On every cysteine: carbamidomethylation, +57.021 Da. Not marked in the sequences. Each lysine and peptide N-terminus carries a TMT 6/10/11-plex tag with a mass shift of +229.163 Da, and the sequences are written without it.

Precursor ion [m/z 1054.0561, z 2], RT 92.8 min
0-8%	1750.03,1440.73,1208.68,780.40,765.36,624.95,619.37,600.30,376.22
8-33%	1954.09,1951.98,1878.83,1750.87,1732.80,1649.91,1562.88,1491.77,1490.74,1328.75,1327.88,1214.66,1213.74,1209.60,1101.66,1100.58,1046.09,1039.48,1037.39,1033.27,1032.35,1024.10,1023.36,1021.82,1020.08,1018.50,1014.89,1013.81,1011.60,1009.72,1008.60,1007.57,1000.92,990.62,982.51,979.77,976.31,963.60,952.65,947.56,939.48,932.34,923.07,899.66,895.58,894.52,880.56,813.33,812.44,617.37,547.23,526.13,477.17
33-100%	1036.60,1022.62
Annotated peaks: 376.22 -> y1 +K, 812.44 -> y5, 899.66 -> y6 +S, 1100.58 -> y8 +SN, 1213.74 -> y9 +I, 1490.74 -> y11 +YN, 1750.03 -> y14 +TSA, 617.37 -> b4, 780.40 -> b5 +Y, 894.52 -> b6 +N, 1007.57 -> b7 +I, 1208.68 -> b9 +SN, 600.30 -> b4-NH3, 990.62 -> b7-NH3, 1491.77 -> y11+i
ID: QTSAYNISNSSTFTK (99%)
Modifications: only the fixed ones | Formula: C86[13C]8H149N21[15N]2O31 | Precursor mass error: -1.1 ppm | Bonds covered: 8 of 14 | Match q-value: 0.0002 | Observed mass: 2106.098 Da

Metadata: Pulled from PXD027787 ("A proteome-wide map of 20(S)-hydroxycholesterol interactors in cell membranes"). The sample was prepared from Mus musculus. Experimental condition: strain: NIH3T3; material: cell lysate; extract: biotinylated 20(S)-hydroxycholesterol probe pulldown; method: TMT6plex labelling, real-time search. The peptides come from proteins digested with trypsin. These are CID spectra. Fragment masses are of low resolution, good to about 0.5 m/z.